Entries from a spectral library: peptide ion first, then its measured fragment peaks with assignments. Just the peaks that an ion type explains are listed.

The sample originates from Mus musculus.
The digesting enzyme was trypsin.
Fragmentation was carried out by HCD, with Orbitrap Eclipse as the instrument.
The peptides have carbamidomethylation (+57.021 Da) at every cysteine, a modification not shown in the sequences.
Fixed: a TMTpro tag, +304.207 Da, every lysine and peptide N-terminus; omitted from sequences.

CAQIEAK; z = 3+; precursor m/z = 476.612
[
200.103 ... 4 <int AQ>
215.139 ... 4 <int IE-CO>
226.164 ... 3 <y1 2+>
243.134 ... 5 <int IE>
261.682 ... 2 <y2 2+>
305.215 ... 16 <tag ion>
374.236 ... 14 <y4-NH3 2+>
437.251 ... 9 <a1>
451.320 ... 63 <y1>
465.246 ... 92 <b1>
508.288 ... 13 <a2>
522.357 ... 62 <y2>
536.283 ... 67 <b2>
633.390 ... 14 <y3-H2O>
636.346 ... 22 <a3>
651.400 ... 38 <y3>
664.341 ... 100 <b3>
749.430 ... 3 <a4>
760.399 ... 3 <b4-NH3>
764.484 ... 11 <y4>
777.425 ... 7 <b4>
]
Match probability: 0.99